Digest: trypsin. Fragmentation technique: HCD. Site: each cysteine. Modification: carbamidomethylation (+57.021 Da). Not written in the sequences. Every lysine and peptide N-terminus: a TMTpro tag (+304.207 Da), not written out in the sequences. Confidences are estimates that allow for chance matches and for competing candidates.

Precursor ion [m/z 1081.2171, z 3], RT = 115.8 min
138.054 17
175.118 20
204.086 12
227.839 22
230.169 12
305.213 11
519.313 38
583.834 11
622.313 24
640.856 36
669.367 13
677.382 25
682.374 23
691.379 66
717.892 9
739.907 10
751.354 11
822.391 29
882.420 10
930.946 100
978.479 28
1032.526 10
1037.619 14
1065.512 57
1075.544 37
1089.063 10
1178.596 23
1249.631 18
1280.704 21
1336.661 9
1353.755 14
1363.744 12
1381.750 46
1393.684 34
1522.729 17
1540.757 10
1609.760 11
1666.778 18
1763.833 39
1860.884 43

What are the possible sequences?
NKADENTPPGSEGSAISGVAESSTATR [very strong, 99%]

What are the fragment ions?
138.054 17 unknown
175.118 20 y(1)
204.086 12 unknown
227.839 22 unknown
230.169 12 unknown
305.213 11 intact tag
519.313 38 b(4)^2
583.834 11 b(5)^2
622.313 24 y(6)
640.856 36 b(6)^2
669.367 13 unknown
677.382 25 unknown
682.374 23 b(7)-H2O^2
691.379 66 b(7)^2
717.892 9 unknown
739.907 10 b(8)^2
751.354 11 y(7)
822.391 29 y(8)
882.420 10 y(19)^2
930.946 100 y(20)^2
978.479 28 y(10)
1032.526 10 b(15)^2
1037.619 14 b(4)
1065.512 57 y(11)
1075.544 37 prec-NH3^3
1089.063 10 b(16)^2
1178.596 23 y(12)
1249.631 18 y(13)
1280.704 21 b(6)
1336.661 9 y(14)
1353.755 14 a(7)
1363.744 12 b(7)-H2O
1381.750 46 b(7)
1393.684 34 y(15)
1522.729 17 y(16)
1540.757 10 unknown
1609.760 11 y(17)
1666.778 18 y(18)
1763.833 39 y(19)
1860.884 43 y(20)

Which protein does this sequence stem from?
Sal-like protein 2 (SALL2, Q9Y467), residues 521 to 547.